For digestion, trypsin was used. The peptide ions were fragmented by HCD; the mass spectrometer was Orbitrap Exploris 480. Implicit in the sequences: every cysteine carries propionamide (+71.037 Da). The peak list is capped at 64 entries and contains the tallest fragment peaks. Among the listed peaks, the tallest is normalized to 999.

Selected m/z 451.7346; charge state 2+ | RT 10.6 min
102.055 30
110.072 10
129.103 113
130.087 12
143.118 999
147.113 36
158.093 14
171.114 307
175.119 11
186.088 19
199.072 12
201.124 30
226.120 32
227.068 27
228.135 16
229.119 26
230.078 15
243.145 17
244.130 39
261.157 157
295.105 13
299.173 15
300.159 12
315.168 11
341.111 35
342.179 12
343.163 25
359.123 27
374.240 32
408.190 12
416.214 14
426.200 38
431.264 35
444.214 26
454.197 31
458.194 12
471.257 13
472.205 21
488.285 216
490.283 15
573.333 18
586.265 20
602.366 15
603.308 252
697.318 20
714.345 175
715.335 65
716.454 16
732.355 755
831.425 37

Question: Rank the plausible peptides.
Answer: AVEDGGLNK
Match probability: 0.99

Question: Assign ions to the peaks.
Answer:
143.118: a2
732.355: y7
171.114: b2
603.308: y6
488.285: y5
714.345: y7-18
261.157: y2
129.103: y1-18
715.335: y7-17
244.130: y2-17
831.425: y8
147.113: y1
431.264: y4
374.240: y3
454.197: b5-18
201.124: internal VE-28
102.055: immonium E
359.123: internal EDGG
444.214: a5
229.119: internal VE
343.163: internal DGGL
472.205: b5
243.145: y2-18
228.135: internal LN
230.078: internal DGG
416.214: y8^2
471.257: y5-17
342.179: internal GGLN
300.159: b3
130.087: y1-17

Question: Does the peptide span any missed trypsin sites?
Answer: Count: 0.

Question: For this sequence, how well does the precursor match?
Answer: The computed m/z is 451.7325; the error is therefore +4.6 ppm.

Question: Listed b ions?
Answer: b2, b3 and b5.

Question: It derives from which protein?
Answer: 4Fe-4S dicluster domain-containing protein (GFC01_12465, A0A6N7ISM0, Desulfofundulus thermobenzoicus), residues 81 to 89.